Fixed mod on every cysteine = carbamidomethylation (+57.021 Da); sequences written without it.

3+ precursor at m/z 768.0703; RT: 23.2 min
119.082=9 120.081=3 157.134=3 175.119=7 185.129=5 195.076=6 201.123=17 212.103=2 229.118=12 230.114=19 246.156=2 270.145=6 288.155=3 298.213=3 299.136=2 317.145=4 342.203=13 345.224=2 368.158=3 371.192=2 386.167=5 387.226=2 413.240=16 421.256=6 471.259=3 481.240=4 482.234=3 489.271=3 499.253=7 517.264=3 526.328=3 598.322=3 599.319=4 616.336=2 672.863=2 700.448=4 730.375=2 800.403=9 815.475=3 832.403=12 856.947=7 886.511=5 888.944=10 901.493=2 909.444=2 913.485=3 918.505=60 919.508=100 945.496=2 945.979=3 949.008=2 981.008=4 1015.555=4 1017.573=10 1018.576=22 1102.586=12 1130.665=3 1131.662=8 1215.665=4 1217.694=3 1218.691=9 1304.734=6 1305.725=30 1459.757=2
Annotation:
175.119 → y1
201.123 → a2
229.118 → b2
246.156 → y2
298.213 → int IIA
342.203 → b3
345.224 → y3
413.240 → b4
471.259 → int DKQV
526.328 → b5
672.863 → y12^2
700.448 → y6
730.375 → y13^2
800.403 → y15-CH4SO^2
815.475 → y7
832.403 → y15^2
856.947 → y16-CH4SO^2
886.511 → y8
888.944 → y16^2
949.008 → y18-CH4SO^2
981.008 → y18^2
1015.555 → y9
1102.586 → y10
1215.665 → y11
Proposed peptide: DIIAILGM(ox)DELSEADKQVVAR, 0.99
Modified residues: oxidation on M8 | Theoretical neutral mass: 2301.1886 Da | Intensity explained: 29% | Backbone bonds with an ion: 16 of 20 | Source protein: ATP synthase subunit beta (atpD, Q9KNH5) | Protein positions: 380-400 | Order taken from the database: D1-I2, G7-M8, K16-V18

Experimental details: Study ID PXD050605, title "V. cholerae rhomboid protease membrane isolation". The sample was obtained from Vibrio cholerae O1 biovar El Tor str. N16961. The sample: strain: N16961; material: membrane fraction; fraction: gel band 10. Proteins were proteolysed with trypsin. The measurements were made on Orbitrap Fusion Lumos.